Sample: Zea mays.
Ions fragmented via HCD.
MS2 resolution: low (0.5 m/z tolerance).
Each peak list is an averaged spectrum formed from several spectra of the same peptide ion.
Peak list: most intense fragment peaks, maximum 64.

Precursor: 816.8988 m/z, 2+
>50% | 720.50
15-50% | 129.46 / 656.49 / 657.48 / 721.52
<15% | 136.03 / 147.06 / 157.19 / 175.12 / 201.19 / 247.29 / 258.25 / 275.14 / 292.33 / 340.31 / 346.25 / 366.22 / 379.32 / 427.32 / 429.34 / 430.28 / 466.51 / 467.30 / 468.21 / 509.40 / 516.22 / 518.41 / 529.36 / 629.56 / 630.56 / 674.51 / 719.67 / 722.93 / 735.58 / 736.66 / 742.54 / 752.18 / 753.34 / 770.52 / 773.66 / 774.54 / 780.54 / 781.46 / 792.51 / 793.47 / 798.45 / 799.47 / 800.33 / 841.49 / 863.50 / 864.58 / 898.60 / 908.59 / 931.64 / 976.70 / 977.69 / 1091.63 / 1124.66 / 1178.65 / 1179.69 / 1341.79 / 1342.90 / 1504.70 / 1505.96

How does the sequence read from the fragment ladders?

The precursor at m/z 816.8988 with charge 2+ has a neutral mass of 1631.783 Da.

Here is the y series, read from the C-terminus and starting from water plus a proton (19.018):
y ion 346.25: +327.23 = an unread stretch
y ion 509.40: +163.15 = Y
y ion 735.58: +226.18 = possibly E + P, or L/I + L/I
y ion 792.51: +56.93 = G
y ion 863.50: +70.99 = A
y ion 976.70: +113.20 = L/I
y ion 1091.63: +114.93 = D
y ion 1178.65: +87.02 = S
y ion 1504.70: +326.05 = a mass that would fit Y + Y
Going from the last y ion to the whole peptide (MH+): 128.09 = K/Q

In the b series, reading runs from the N-terminus and begins at a proton (1.007):
b2 292.33: +291.32 = possibly K/Q + Y
b ion 770.52: +478.19 = an unread stretch
b ion 841.49: +70.97 = A
b ion 898.60: +57.11 = G
b ion 1124.66: +226.06 = possibly E + P, or L/I + L/I

Given the precursor mass, the b ion at 292.33 and the y ion at 1504.70 break bonds that are 163.23 apart: Y
Given the precursor mass, the b ion at 292.33 and the y ion at 1178.65 break bonds that are 162.82 apart: Y

Combined: (K/Q)YYSDLAG(226.06 Da)Y(327.23 Da). These steps give only the mass of each gap. Read L as L or I.

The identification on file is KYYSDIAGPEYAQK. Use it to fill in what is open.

226.06: PE, 226.095 by calculation
327.23: AQK, 327.191 by calculation
Whole peptide: calculated 1631.783 Da, measured 1631.783.

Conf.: 0.99
Peak labels: 346.25 y3 +AQK | 509.40 y4 +Y | 735.58 y6 +PE | 792.51 y7 +G | 863.50 y8 +A | 976.70 y9 +I | 1091.63 y10 +D | 1178.65 y11 +S | 1504.70 y13 +YY | 292.33 b2 +KY | 770.52 b6 | 841.49 b7 +A | 898.60 b8 +G | 1124.66 b10 +PE | 258.25 y2-17 | 427.32 a3 | 793.47 y7 isotope | 864.58 y8 isotope | 1179.69 y11 isotope